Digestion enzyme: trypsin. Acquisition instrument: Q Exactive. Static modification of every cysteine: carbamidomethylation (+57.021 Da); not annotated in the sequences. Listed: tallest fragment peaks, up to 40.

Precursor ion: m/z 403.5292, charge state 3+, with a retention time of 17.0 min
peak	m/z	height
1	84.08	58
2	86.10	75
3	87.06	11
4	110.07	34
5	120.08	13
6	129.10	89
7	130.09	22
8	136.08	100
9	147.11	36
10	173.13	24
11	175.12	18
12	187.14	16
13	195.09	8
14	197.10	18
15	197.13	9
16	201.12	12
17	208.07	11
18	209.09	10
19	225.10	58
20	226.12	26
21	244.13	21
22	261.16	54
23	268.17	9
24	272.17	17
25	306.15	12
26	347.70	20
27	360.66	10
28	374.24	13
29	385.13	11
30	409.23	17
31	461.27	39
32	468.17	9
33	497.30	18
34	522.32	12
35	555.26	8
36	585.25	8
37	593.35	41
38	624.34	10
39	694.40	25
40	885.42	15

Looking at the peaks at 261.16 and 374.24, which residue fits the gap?
With a residue mass of 113.08, leucine or isoleucine (L/I) matches the gap of 113.08.

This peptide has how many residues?
10 residues.

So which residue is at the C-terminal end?
K = lysine.

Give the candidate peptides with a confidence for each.
VSHCTYSLNK
Est. probability: 99%

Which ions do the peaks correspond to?
- 84.08: imm K-NH3
- 86.10: imm L/I
- 87.06: imm N
- 110.07: imm H
- 129.10: y(1)-H2O+
- 130.09: y(1)-NH3+
- 136.08: imm Y
- 147.11: y(1)+
- 173.13: internal-SL-CO
- 197.10: internal-SH-CO
- 201.12: internal-SL
- 225.10: internal-SH
- 244.13: y(2)-NH3+
- 261.16: y(2)+
- 306.15: b(3)-H2O+
- 374.24: y(3)+
- 385.13: internal-SHC
- 461.27: y(4)+
- 555.26: y(9)++
- 585.25: b(5)+
- 624.34: y(5)+
- 885.42: y(7)+

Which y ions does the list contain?
y1, y2, y3, y4, y5, y7 and y9.

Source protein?
Exosome complex component RRP45 (FUG_LOCUS407401, A0A2H3HIW3, Gibberella zeae), residues 220 to 229.

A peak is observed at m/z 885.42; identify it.
The ion observed at m/z 885.42 is y(7)+. It represents the last 7 residues (CTYSLNK), charge 1+.

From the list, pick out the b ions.
b5.